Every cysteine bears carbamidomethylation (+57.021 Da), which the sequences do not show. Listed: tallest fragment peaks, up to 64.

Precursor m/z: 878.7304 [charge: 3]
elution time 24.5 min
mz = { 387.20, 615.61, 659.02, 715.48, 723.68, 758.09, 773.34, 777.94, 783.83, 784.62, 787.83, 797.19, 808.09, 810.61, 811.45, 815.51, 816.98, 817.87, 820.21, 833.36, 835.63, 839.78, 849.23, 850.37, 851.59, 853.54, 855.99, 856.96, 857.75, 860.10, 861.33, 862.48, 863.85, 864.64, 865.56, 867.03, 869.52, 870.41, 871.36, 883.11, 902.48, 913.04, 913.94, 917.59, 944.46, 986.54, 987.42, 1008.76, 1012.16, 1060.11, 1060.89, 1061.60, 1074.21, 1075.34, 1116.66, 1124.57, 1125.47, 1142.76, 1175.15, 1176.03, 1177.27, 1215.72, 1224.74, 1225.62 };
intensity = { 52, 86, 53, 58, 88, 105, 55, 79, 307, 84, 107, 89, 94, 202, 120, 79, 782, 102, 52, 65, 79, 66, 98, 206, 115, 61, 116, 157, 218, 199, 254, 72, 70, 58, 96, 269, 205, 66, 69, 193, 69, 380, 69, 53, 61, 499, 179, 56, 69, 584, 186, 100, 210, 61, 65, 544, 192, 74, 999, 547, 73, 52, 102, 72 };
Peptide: GEVTEM[Oxidation]FSYEESSPKDPAAVTESK 0.99
Backbone bonds with an ion: 11 of 23
Protein match: Histocompatibility minor 13 (HM13, A0A3Q2KKI1)
Residues: 338-361
Taxon: Equus caballus
Neutral mass: 2633.169 Da
Peak labels:
mz,ion
1175.15,y21(2+)
816.98,y22(3+)
1060.11,y19(2+)
1124.57,y20(2+)
986.54,y18(2+)
913.04,y17(2+)
783.83,y21(3+)
869.52,y16(2+) or a8
810.61,b7
811.45,b7 isotope
1224.74,y22(2+)
723.68,y14(2+)
615.61,y12(2+)
1142.76,y11
917.59,y9
659.02,y13(2+)
387.20,b4

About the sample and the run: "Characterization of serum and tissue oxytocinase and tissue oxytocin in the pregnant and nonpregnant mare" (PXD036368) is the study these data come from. This sample is of Equus caballus origin. enzyme=trypsin. Mass spectrometer: Orbitrap Fusion. Fragments were measured at unit resolution, so match them within 0.5 m/z.